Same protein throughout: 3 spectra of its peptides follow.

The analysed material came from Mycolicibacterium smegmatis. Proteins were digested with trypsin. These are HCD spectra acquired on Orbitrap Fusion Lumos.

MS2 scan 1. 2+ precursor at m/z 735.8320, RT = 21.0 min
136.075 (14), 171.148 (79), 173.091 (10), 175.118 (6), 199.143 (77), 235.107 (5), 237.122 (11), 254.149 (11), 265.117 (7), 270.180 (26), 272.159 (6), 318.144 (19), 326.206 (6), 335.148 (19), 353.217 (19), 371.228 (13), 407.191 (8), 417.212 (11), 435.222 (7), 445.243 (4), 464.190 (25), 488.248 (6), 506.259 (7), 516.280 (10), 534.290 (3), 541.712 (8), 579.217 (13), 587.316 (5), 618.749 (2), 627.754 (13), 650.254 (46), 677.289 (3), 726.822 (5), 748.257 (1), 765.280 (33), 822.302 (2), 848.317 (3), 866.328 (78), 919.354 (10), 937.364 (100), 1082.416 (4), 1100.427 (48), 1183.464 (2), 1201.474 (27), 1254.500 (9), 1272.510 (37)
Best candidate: VVATYATDADEC(+57.02)R, 99%
What each peak is: imm(Y) at 136.08, a2 at 171.15, internal-AT at 173.09, y1 at 175.12, b2 at 199.14, internal-YA at 235.11, internal-TY-CO at 237.12, internal-VAT-H2O at 254.15, internal-TY at 265.12, b3 at 270.18, internal-VAT at 272.16, y2 at 335.15, b4-H2O at 353.22, b4 at 371.23, internal-ATYA at 407.19, internal-VATY at 435.22, y3 at 464.19, b5-H2O at 516.28, b5 at 534.29, y9-H2O^2 at 541.71, y4 at 579.22, b6-H2O at 587.32, y11-H2O^2 at 627.75, y5 at 650.25, y12-H2O^2 at 677.29, precursor-H2O^2 at 726.82, y6-NH3 at 748.26, y6 at 765.28, y7-H2O at 848.32, y7 at 866.33, y8-H2O at 919.35, y8 at 937.36, y9-H2O at 1082.42, y9 at 1100.43, y10-H2O at 1183.46, y10 at 1201.47, y11-H2O at 1254.50, y11 at 1272.51

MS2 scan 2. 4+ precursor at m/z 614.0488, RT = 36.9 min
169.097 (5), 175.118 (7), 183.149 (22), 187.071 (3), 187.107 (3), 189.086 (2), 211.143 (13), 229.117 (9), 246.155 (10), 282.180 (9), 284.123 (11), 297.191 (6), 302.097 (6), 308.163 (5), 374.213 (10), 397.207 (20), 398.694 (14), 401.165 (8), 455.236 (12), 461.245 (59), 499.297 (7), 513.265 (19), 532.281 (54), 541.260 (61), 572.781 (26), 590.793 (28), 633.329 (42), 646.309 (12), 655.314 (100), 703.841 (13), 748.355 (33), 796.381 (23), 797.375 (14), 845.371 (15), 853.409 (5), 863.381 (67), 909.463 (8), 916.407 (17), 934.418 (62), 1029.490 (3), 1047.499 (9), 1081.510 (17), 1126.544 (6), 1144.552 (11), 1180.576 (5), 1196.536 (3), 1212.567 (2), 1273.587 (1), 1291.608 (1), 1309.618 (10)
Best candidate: PAKTDPADLGDVEPLADDTASQAR, 99%
What each peak is: b2 at 169.10, y1 at 175.12, internal-PL-CO at 183.15, internal-AD at 187.07, internal-PL at 211.14, internal-DL at 229.12, y2 at 246.16, internal-PLA at 282.18, internal-DPA at 284.12, b3 at 297.19, internal-ADD at 302.10, y6-H2O^2 at 308.16, y3 at 374.21, internal-PADL at 397.21, b8^2 at 398.69, internal-DLGD at 401.17, b9^2 at 455.24, y4 at 461.25, b5 at 513.27, y5 at 532.28, b11^2 at 541.26, y11^2 at 572.78, b12^2 at 590.79, y6 at 633.33, b13-H2O^2 at 646.31, b13^2 at 655.31, b14^2 at 703.84, y7 at 748.36, b8 at 796.38, y8-H2O at 845.37, b17^2 at 853.41, y8 at 863.38, b9 at 909.46, y9-H2O at 916.41, y9 at 934.42, y10-H2O at 1029.49, y10 at 1047.50, b11 at 1081.51, y11-H2O at 1126.54, y11 at 1144.55, b12 at 1180.58, y12 at 1273.59, b13-H2O at 1291.61, b13 at 1309.62

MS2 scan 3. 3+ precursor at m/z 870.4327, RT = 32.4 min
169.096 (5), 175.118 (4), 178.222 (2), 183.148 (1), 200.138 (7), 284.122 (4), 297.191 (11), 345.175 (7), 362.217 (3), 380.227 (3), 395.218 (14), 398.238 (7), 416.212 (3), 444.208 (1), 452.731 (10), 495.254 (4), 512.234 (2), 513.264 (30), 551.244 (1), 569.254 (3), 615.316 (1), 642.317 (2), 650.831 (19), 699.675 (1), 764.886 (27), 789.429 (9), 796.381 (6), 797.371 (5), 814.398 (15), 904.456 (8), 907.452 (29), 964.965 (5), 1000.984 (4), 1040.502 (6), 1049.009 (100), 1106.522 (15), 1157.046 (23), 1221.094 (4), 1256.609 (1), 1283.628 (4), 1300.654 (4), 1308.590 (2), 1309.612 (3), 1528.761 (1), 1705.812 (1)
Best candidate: PAKTDPADLGDVEPLADDTASQARR, 99%
What each peak is: b2 at 169.10, y1 at 175.12, internal-AK at 200.14, internal-DPA at 284.12, b3 at 297.19, internal-KTD at 345.18, b4-H2O at 380.23, y7^2 at 395.22, b4 at 398.24, internal-AKTD at 416.21, y8^2 at 452.73, b5-H2O at 495.25, internal-PLADD at 512.23, b5 at 513.26, internal-PADLGD at 569.25, y12-NH3^2 at 642.32, y12^2 at 650.83, y14^2 at 764.89, y7 at 789.43, b8 at 796.38, y23^3 at 814.40, y8 at 904.46, y17^2 at 907.45, y18^2 at 964.97, y20^2 at 1049.01, y21^2 at 1106.52, y22^2 at 1157.05, y23^2 at 1221.09, y24^2 at 1256.61, y12-NH3 at 1283.63, y12 at 1300.65, b13 at 1309.61, y14 at 1528.76, b17 at 1705.81

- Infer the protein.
  Uncharacterized protein (MSMEI_5730, I7GFU6).

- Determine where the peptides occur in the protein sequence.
  PAKTDPADLGDVEPLADDTASQAR (2-25), PAKTDPADLGDVEPLADDTASQARR (2-26), VVATYATDADECR (27-39).

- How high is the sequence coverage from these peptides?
  covered=38; length=54 residues; coverage=70%